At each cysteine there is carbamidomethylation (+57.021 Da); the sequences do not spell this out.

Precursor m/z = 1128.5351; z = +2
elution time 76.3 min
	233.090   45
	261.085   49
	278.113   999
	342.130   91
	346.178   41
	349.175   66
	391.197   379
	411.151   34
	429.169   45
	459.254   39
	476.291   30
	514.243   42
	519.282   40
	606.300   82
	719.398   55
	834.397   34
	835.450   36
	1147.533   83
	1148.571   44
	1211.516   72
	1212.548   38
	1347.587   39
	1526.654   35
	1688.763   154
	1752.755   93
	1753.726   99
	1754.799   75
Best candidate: YNLLPEDSITM[+15.9949]EDLSGLSDK, very likely
PTMs: oxidation on M11; Elemental formula: C96H154N22O38S; Theoretical neutral mass: 2255.0515 Da; Mass error: +1.8 ppm; Matched intensity: 65%; Bonds covered: 7 of 19; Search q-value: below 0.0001; Source protein: Protein translocase subunit SecA (secA, Q04J70); Protein positions: 661-680; Taxon: Streptococcus pneumoniae; Order not shown by the fragments: Y1-N2, P5-D13, G16-L17, S18-K20
Peak labels: 261.085 is b2-NH3, 278.113 is b2, 342.130 is internal PED, 349.175 is y3, 391.197 is b3, 519.282 is y5, 606.300 is y6, 719.398 is y7, 1752.755 is y16

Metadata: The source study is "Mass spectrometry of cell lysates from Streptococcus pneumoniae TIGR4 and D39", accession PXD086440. Species listed for the study: Streptococcus pneumoniae TIGR4 and Streptococcus pneumoniae D39. The sample: strain: TIGR4; genotype: wild type; material: cell lysate; extract: size-exclusion fractions 4-5, >10 kDa, SDS-PAGE band. For digestion, trypsin was used. Instrument: Q Exactive HF.